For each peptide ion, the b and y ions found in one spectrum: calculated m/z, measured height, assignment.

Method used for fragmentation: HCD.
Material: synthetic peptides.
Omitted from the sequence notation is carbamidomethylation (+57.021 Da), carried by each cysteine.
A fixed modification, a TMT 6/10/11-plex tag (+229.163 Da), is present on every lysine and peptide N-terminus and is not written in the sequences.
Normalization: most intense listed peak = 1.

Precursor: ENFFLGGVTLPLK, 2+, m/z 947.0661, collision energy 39
[359.213, 0.34] b1+; [376.276, 0.63] y1+; [473.256, 0.45] b2+;
[489.360, 0.08] y2+; [586.413, 1.00] y3+; [620.324, 0.45] b3+;
[699.497, 0.13] y4+; [767.393, 0.41] b4+; [800.544, 0.09] y5+;
[880.477, 0.20] b5+; [899.613, 0.02] y6+; [937.498, 0.12] b6+;
[956.634, 0.03] y7+; [994.520, 0.23] b7+; [1013.656, 0.08] y8+;
[1093.588, 0.14] b8+; [1126.740, 0.04] y9+; [1194.636, 0.14] b9+;
[1273.808, 0.02] y10+; [1307.720, 0.05] b10+

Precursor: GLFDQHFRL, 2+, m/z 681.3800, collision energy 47
[132.102, 0.01] y1+; [287.192, 0.42] b1+; [288.203, 0.11] y2+;
[400.276, 0.40] b2+; [435.271, 0.09] y3+; [464.248, 0.02] b6++;
[547.344, 0.22] b3+; [572.330, 0.06] y4+; [662.371, 1.00] b4+;
[700.389, 0.21] y5+; [790.430, 0.30] b5+; [815.416, 0.01] y6+;
[927.489, 0.02] b6+; [962.484, 0.03] y7+

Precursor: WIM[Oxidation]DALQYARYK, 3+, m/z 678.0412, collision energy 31
[376.276, 0.15] y1+; [383.742, 0.03] y4++; [416.250, 0.23] b1+;
[465.274, 0.03] y5++; [529.334, 0.14] b2+; [539.339, 0.20] y2+;
[585.845, 0.05] y7++; [621.364, 1.00] y8++; [676.369, 0.03] b3+;
[747.392, 0.03] b10++; [752.395, 0.06] y10++; [791.396, 0.26] b4+;
[808.937, 0.12] y11++; [828.924, 0.02] b11++; [862.433, 0.12] b5+;
[929.541, 0.06] y5+; [975.517, 0.06] b6+; [1057.599, 0.02] y6+;
[1103.576, 0.06] b7+

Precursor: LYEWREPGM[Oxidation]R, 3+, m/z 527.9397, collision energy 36
[175.119, 0.32] y1+; [238.618, 0.03] y4++; [343.254, 0.23] b1+;
[379.176, 0.02] y3+; [474.229, 0.29] y7++; [476.229, 0.14] y4+;
[489.274, 0.23] b5++; [506.318, 0.22] b2+; [553.795, 0.23] b6++;
[602.322, 0.02] b7++; [605.271, 0.05] y5+; [620.282, 0.02] y9++;
[630.832, 0.23] b8++; [635.360, 1.00] b3+; [704.350, 0.06] b9++;
[821.440, 0.08] b4+

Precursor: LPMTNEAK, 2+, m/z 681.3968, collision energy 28
[343.254, 1.00] b1+; [376.276, 0.13] y1+; [440.307, 0.02] b2+;
[447.313, 0.12] y2+; [510.273, 0.25] y7++; [571.348, 0.03] b3+;
[576.355, 0.04] y3+; [672.395, 0.20] b4+; [690.398, 0.06] y4+;
[786.438, 0.01] b5+; [791.446, 0.06] y5+; [915.481, 0.05] b6+;
[922.487, 0.03] y6+; [986.518, 0.03] b7+; [1019.539, 0.74] y7+

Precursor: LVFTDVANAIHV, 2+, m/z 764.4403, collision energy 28
[255.145, 1.00] y2+; [343.254, 0.07] b1+; [368.229, 0.10] y3+;
[439.266, 0.04] y4+; [442.323, 0.06] b2+; [553.309, 0.03] y5+;
[589.391, 0.04] b3+; [624.346, 0.02] y6+; [690.439, 0.02] b4+;
[705.901, 0.65] b11++; [723.415, 0.05] y7+; [805.466, 0.21] b5+;
[904.534, 0.11] b6+; [975.571, 0.10] b7+; [1086.558, 0.03] y10+;
[1089.614, 0.11] b8+; [1160.651, 0.31] b9+; [1185.626, 0.04] y11+;
[1273.735, 0.62] b10+

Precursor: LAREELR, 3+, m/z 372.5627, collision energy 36
[175.119, 1.00] y1+; [285.700, 0.12] b3++; [288.203, 0.51] y2+;
[343.254, 0.36] b1+; [350.221, 0.08] b4++; [387.217, 0.14] y6++;
[414.291, 0.20] b2+; [414.742, 0.30] b5++; [417.246, 0.17] y3+;
[546.288, 0.15] y4+

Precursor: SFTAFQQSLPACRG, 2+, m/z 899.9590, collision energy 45
[232.140, 0.12] y2+; [317.202, 1.00] b1+; [392.171, 0.11] y3+;
[463.208, 0.04] y4+; [464.271, 0.53] b2+; [560.261, 0.42] y5+;
[565.318, 0.80] b3+; [636.355, 0.98] b4+; [673.345, 0.12] y6+;
[760.377, 0.08] y7+; [783.424, 0.36] b5+; [888.436, 0.04] y8+;
[911.482, 0.20] b6+; [1016.494, 0.04] y9+; [1039.541, 0.07] b7+